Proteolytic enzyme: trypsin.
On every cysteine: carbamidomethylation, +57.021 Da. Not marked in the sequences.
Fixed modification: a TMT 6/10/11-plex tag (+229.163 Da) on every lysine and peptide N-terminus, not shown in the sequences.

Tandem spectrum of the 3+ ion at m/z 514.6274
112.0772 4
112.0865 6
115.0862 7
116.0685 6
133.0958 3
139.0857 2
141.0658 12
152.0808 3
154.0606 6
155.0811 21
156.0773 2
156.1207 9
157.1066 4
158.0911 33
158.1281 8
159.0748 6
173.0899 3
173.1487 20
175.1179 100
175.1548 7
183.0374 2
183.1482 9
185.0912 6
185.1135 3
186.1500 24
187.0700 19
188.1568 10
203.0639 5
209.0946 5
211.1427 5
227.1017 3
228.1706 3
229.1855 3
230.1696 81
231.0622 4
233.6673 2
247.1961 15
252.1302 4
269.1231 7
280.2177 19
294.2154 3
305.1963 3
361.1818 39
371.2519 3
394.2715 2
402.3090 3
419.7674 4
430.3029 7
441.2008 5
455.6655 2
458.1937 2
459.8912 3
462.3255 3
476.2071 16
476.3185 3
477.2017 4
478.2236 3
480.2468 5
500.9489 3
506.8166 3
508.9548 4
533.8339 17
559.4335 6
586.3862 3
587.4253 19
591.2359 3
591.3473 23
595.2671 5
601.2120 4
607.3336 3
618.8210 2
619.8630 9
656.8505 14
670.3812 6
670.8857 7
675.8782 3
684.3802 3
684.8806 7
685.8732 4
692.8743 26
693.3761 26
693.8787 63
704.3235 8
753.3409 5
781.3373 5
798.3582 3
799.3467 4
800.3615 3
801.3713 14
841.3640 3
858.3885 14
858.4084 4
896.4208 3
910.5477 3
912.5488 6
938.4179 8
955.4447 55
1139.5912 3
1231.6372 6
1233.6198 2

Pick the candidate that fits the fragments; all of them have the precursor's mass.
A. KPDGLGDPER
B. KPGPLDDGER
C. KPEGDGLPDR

The peptide is KPGPLDDGER (B). b and y ions that find a matching peak: 8 for A, 17 for B and 7 for C.

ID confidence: 99%
Peak annotations: 112.09 = imm. R-NH3, 157.11 = y1-H2O, 158.09 = y1-NH3, 175.12 = y1, 230.17 = intact tag, 294.22 = b1 2+, 361.18 = y3, 371.25 = b3 2+, 458.19 = y4-H2O, 476.21 = y4, 476.32 = b5 2+, 478.22 = y9 2+, 480.25 = PGPLD internal, 508.95 = precursor-NH3 3+, 533.83 = b6 2+, 559.43 = a1, 587.43 = b1, 591.24 = y5, 591.35 = b7 2+, 595.27 = PGPLDD internal, 619.86 = b8 2+, 684.38 = b9 2+, 704.32 = y6, 801.37 = y7, 841.36 = y8-NH3, 858.39 = y8, 938.42 = y9-NH3, 955.44 = y9